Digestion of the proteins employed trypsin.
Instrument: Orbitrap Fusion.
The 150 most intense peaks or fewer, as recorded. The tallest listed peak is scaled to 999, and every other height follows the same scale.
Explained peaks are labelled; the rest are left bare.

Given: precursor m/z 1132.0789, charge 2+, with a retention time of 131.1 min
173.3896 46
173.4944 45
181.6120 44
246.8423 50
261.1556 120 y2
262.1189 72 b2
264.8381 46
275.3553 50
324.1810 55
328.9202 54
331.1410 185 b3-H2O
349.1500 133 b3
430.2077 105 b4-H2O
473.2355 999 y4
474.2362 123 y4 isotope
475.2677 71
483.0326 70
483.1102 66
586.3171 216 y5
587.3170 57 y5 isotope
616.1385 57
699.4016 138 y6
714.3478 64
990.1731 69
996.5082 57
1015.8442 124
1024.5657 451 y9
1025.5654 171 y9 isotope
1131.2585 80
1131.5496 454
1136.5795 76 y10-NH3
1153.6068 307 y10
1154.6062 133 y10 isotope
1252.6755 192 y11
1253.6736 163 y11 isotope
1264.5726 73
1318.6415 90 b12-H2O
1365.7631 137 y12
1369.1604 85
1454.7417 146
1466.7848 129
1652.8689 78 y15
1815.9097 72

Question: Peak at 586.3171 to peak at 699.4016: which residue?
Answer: The residue matching the gap of 113.0845 is leucine or isoleucine (L/I), residue mass 113.0841.

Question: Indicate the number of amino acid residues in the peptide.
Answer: Its length is 20 residues.

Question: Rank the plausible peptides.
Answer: FNSVYGETLVEPDILLPDNK - very strong, 99%